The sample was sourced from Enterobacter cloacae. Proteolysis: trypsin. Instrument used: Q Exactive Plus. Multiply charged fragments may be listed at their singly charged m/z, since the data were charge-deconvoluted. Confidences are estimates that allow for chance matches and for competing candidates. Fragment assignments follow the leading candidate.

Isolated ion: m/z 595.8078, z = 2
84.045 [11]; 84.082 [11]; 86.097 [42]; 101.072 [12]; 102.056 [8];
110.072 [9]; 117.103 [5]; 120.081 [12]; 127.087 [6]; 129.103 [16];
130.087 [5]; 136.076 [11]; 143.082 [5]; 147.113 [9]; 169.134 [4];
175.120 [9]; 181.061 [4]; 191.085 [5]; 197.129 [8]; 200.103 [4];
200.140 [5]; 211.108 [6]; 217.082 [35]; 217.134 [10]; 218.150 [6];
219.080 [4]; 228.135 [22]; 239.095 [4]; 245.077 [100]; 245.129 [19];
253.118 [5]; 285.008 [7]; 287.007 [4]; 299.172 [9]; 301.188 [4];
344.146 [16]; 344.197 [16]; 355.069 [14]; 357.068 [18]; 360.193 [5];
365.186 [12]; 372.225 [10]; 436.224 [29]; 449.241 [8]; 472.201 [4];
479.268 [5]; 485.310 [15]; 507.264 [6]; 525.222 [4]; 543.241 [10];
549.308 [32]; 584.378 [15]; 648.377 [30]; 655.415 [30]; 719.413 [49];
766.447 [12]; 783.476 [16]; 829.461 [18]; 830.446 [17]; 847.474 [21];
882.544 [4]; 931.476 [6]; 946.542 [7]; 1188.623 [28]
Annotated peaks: 84.045 -> imm. E-H2O; 84.082 -> imm. K-NH3; 86.097 -> imm. L/I; 101.072 -> imm. Q; 102.056 -> imm. E; 129.103 -> y1-H2O; 130.087 -> y1-NH3; 147.113 -> y1; 191.085 -> internal AM[Oxidation]-CO; 200.103 -> internal QA; 200.140 -> y2-H2O; 217.082 -> a2; 218.150 -> y2; 219.080 -> internal AM[Oxidation]; 228.135 -> internal VQ; 245.077 -> b2; 299.172 -> internal VQA; 301.188 -> y3-CH4SO; 344.146 -> b3; 365.186 -> y3; 372.225 -> y4-CH4SO; 436.224 -> y4; 472.201 -> b4; 485.310 -> y5-CH4SO; 543.241 -> b5; 549.308 -> y5; 584.378 -> y6-CH4SO; 648.377 -> y6; 655.415 -> y7-CH4SO; 719.413 -> y7; 783.476 -> y8-CH4SO; 830.446 -> y8-NH3; 847.474 -> y8; 882.544 -> y9-CH4SO; 946.542 -> y9
Peptide: DEVQAVIAM[Oxidation]AK
Reliability: 0.99
Modifications: oxidation on M9; Formula: C50H87N13O18S; Calculated mass: 1189.6013 Da; Precursor mass error: -0.2 ppm; Cleavages seen: 9 of 10; Source protein: Putative 4-hydroxy-4-methyl-2-oxoglutarate aldolase (HWQ14_06315, A0A7H8UD24); Location: 181-191; Protein's organism: Enterobacter cloacae; Order not shown by the fragments: D1-E2